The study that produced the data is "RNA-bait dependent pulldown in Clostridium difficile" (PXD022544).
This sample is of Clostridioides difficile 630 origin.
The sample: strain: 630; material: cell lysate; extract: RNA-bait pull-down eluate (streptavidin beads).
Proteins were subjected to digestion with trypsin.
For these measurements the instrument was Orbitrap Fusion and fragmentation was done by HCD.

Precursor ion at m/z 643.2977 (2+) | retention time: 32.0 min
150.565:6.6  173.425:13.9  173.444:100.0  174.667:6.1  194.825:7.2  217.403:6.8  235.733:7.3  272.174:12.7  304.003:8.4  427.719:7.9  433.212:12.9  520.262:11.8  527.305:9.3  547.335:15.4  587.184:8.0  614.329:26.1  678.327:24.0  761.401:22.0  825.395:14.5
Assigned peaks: 614.329 (y6-CH4SO), 678.327 (y6), 825.395 (y7), 272.174 (y2), 520.262 (y4)
Ranking:
  (-17.03)-QTTFFSATM(+15.99)PR 90%
Monoisotopic mass: 1284.5809 Da
Precursor error: -0.0 ppm
Explained intensity: 28%
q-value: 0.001
Taxon: Clostridioides difficile
Measured neutral mass: 1284.581 Da
Stretches of unproven order: Q1-F4, S6-A7, T8-M9, P10-R11